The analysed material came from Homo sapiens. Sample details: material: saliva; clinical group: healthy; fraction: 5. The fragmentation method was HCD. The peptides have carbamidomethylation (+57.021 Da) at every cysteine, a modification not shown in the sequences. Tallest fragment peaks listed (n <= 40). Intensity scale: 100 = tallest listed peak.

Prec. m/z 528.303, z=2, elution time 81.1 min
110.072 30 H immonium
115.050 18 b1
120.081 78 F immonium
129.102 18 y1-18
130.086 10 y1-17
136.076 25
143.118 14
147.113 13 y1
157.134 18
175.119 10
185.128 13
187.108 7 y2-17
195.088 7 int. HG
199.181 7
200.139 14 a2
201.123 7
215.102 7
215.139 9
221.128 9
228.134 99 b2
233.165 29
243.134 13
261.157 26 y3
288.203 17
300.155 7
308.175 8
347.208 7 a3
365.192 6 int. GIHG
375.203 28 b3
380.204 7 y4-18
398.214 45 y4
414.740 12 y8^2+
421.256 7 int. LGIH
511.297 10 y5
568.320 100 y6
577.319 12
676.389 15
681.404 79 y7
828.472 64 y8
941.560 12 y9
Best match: (+43.01)-ALFLGIHGGK, probability 99%
Modified residues: carbamylation on the N-terminus
Formula: C49H78N14O12
Calculated mass: 1054.5924 Da
Source protein: Interleukin-1 receptor antagonist protein (IL1RN, P18510)
Taxon: Homo sapiens
Stretches of unproven order: none